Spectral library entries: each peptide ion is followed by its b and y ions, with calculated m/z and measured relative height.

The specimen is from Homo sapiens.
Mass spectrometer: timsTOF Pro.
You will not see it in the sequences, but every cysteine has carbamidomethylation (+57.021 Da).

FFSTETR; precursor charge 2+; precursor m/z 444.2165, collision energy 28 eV
-----
276.167	61.3 (y(2))
506.257	45.4 (y(4))
593.289	100.0 (y(5))
612.266	27.0 (b(5))
740.357	42.9 (y(6))
-----

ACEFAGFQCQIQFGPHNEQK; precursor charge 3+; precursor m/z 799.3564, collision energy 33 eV
-----
232.075	44.3 (b(2))
361.118	98.4 (b(3))
404.214	40.2 (y(3))
478.733	83.5 (y(8)^2+)
508.186	55.2 (b(4))
518.257	35.6 (y(4))
579.223	40.7 (b(5))
599.304	43.8 (y(10)^2+)
636.245	51.0 (b(6))
655.316	49.0 (y(5))
663.333	71.1 (y(11)^2+)
743.349	45.9 (y(12)^2+)
752.369	41.2 (y(6))
783.313	40.7 (b(7))
807.378	57.7 (y(13)^2+)
809.390	47.4 (y(7))
880.912	51.6 (y(14)^2+)
909.423	86.1 (y(15)^2+)
911.372	12.4 (b(8))
944.942	100.0 (y(16)^2+)
956.458	71.1 (y(8))
1018.476	42.8 (y(17)^2+)
1082.997	58.7 (y(18)^2+)
1084.517	38.7 (y(9))
1197.601	30.9 (y(10))
1312.545	35.1 (b(11))
1325.660	24.7 (y(11))
1485.690	11.3 (y(12))
-----

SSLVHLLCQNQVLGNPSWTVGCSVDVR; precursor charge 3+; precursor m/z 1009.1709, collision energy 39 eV
-----
375.729	79.6 (b(7)^2+)
389.214	73.2 (y(3))
633.301	58.4 (y(11)^2+)
640.824	54.9 (b(11)^2+)
681.827	99.3 (y(12)^2+)
690.359	78.2 (b(12)^2+)
735.345	84.5 (y(6))
767.359	47.2 (y(14)^2+)
792.367	78.9 (y(7))
832.433	56.3 (b(15)^2+)
891.435	78.9 (y(8))
924.475	53.5 (b(17)^2+)
992.483	99.3 (y(9))
994.486	38.0 (y(18)^2+)
1146.084	100.0 (b(21)^2+)
1362.647	19.0 (y(12))
-----

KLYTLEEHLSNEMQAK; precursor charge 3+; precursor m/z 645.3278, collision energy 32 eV
-----
507.766	100.0 (b(8)^2+)
593.780	40.6 (y(10)^2+)
714.843	36.8 (y(12)^2+)
729.367	50.3 (b(12)^2+)
748.424	33.0 (b(6))
765.367	72.9 (y(13)^2+)
807.367	74.1 (y(7))
846.898	45.4 (y(14)^2+)
877.467	54.1 (b(7))
903.441	60.0 (y(15)^2+)
920.451	27.6 (y(8))
1014.525	34.1 (b(8))
1186.552	70.8 (y(10))
1457.727	33.5 (b(12))
-----

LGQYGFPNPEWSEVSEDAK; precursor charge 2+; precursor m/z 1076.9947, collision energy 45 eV
-----
299.171	51.0 (b(3))
333.177	64.2 (y(3))
462.235	49.7 (b(4))
519.256	35.2 (b(5))
549.251	100.0 (y(5))
648.320	12.4 (y(6))
666.325	54.5 (b(6))
777.362	53.8 (y(7))
864.395	53.8 (y(8))
974.473	64.2 (b(9))
1050.474	41.4 (y(9))
1179.516	46.2 (y(10))
1289.595	62.1 (b(11))
1390.612	28.3 (y(12))
1487.665	31.0 (y(13))
1604.738	6.2 (b(14))
1691.755	20.0 (y(15))
-----